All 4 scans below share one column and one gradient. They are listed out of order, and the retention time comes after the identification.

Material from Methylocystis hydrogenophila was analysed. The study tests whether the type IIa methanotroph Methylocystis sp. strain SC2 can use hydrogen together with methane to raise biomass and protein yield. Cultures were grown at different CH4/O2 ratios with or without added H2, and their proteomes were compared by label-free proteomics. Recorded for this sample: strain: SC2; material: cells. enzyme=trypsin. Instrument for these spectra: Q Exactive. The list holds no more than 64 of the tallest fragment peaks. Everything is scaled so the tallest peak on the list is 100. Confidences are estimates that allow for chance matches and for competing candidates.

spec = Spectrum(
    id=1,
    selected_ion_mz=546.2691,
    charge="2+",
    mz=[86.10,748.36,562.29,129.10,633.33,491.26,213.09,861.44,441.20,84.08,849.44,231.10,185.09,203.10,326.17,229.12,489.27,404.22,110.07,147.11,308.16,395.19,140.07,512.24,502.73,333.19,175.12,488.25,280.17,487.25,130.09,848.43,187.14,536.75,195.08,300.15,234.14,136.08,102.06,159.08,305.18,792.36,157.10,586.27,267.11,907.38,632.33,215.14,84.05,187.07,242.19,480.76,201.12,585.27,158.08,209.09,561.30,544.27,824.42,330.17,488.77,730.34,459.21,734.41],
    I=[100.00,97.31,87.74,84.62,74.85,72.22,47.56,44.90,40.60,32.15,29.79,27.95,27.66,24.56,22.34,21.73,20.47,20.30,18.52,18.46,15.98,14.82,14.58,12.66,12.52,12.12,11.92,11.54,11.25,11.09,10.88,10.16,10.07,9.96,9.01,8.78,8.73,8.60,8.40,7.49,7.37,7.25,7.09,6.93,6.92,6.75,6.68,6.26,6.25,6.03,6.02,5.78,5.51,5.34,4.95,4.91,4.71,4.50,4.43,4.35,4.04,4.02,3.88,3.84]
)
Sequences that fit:
1) ETLDAASASAR (confident)
Matched peaks: 84.05 (immonium E-H2O), 86.10 (immonium L/I), 102.06 (a1), 159.08 (int(AS)), 175.12 (y1), 187.07 (int(DA)), 187.14 (int(TL-CO)), 201.12 (int(LD-CO)), 203.10 (a2), 213.09 (b2-H2O), 215.14 (int(TL)), 229.12 (int(LD)), 231.10 (b2), 300.15 (int(LDA)), 308.16 (y7-H2O++), 326.17 (b3-H2O), 330.17 (int(TLD)), 333.19 (y3), 404.22 (y4), 441.20 (b4-H2O), 459.21 (b4), 491.26 (y5), 512.24 (b5-H2O), 562.29 (y6), 633.33 (y7), 730.34 (y8-H2O), 748.36 (y8), 861.44 (y9)
Elution time: 24.1 minutes

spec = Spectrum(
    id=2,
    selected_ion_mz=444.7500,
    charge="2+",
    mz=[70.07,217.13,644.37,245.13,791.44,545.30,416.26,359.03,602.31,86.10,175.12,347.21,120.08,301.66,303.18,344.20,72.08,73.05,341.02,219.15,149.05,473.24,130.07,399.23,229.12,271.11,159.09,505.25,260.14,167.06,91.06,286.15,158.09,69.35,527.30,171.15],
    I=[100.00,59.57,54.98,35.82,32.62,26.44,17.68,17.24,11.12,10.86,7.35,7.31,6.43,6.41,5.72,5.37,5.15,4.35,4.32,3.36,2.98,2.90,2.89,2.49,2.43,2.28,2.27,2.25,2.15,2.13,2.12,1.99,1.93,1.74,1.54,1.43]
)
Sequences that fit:
1) PFVEIGAR (confident)
Matched peaks: 70.07 (immonium P), 72.08 (immonium V), 86.10 (immonium L/I), 120.08 (immonium F), 158.09 (y1-NH3), 175.12 (y1), 217.13 (a2), 229.12 (int(VE)), 245.13 (b2), 286.15 (y3-NH3), 303.18 (y3), 344.20 (b3), 399.23 (y4-NH3), 416.26 (y4), 473.24 (b4), 527.30 (y5-H2O), 545.30 (y5), 644.37 (y6), 791.44 (y7)
Elution time: 51.0 minutes

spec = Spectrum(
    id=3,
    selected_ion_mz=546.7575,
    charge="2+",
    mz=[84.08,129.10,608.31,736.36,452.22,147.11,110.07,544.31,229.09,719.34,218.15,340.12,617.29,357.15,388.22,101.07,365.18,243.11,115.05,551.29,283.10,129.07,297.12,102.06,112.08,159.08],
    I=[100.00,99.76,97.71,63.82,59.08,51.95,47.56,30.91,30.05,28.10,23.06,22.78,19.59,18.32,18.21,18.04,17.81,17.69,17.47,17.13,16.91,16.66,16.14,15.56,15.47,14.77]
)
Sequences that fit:
1) GGGGQQGVSM(ox)AK (confident)
Matched peaks: 84.08 (immonium K-NH3), 101.07 (immonium Q), 115.05 (b2), 129.10 (y1-H2O), 147.11 (y1), 218.15 (y2), 229.09 (b4), 243.11 (int(GGQ)), 340.12 (b5-NH3), 357.15 (b5), 365.18 (y3), 388.22 (y4-CH4SO), 452.22 (y4), 544.31 (y6-CH4SO), 551.29 (y5), 608.31 (y6), 719.34 (y7-NH3), 736.36 (y7)
Elution time: 9.1 minutes

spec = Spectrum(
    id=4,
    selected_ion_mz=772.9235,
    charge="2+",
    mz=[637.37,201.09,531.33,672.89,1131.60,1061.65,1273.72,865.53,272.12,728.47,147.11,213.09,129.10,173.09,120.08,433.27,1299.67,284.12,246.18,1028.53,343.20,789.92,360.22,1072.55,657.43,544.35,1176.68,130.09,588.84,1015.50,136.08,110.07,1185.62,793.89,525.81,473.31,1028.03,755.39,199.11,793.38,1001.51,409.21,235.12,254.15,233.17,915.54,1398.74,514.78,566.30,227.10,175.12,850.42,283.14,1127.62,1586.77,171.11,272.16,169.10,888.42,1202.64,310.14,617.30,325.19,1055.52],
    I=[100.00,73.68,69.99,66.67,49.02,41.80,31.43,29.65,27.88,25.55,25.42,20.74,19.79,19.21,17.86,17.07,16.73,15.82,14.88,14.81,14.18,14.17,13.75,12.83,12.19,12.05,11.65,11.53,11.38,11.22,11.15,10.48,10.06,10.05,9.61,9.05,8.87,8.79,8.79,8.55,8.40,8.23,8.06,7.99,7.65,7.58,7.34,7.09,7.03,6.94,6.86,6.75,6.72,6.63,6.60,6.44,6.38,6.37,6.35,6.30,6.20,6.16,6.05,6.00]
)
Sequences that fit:
1) AQ(deam)APDPVHALALNVK (confident)
Matched peaks: 110.07 (immonium H), 129.10 (y1-H2O), 130.09 (y1-NH3), 147.11 (y1), 169.10 (int(AP)), 173.09 (a2), 201.09 (b2), 213.09 (int(PD)), 246.18 (y2), 272.12 (b3), 284.12 (int(APD)), 310.14 (int(PDP)), 343.20 (y3-NH3), 360.22 (y3), 409.21 (int(PDPV)), 433.27 (y8++), 473.31 (y4), 531.33 (y10++), 544.35 (y5), 588.84 (y11++), 617.30 (int(PDPVHA)), 637.37 (y12++), 657.43 (y6), 672.89 (y13++), 728.47 (y7), 865.53 (y8), 888.42 (b9), 1001.51 (b10), 1055.52 (b11-NH3), 1061.65 (y10), 1072.55 (b11), 1176.68 (y11), 1185.62 (b12), 1273.72 (y12), 1299.67 (b13), 1398.74 (b14)
Elution time: 66.6 minutes